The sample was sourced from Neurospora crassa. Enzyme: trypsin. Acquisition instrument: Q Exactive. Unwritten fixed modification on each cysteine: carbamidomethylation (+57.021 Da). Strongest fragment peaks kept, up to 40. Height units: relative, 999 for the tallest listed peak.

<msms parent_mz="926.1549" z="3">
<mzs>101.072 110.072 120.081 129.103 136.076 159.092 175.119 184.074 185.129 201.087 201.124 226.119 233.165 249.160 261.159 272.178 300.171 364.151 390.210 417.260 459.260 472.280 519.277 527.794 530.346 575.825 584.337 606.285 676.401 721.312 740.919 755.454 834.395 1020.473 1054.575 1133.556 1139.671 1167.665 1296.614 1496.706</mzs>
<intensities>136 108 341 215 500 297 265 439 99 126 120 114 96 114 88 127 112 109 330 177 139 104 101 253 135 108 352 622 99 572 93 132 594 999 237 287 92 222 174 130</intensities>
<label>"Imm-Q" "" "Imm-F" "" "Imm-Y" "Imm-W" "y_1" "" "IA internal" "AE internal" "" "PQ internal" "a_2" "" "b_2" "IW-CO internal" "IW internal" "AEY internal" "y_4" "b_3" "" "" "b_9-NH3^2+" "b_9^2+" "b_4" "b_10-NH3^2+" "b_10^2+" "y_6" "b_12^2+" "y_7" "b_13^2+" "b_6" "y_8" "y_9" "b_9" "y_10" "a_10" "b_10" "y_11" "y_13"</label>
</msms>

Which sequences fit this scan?
#1 FLRLPQNGQLIAEYIWIDSEGGTR (99%)

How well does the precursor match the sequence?
The error is +3.0 ppm relative to the theoretical m/z of 926.1521.

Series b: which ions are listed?
b2, b3, b4, b6, b9, b10, b12 and b13.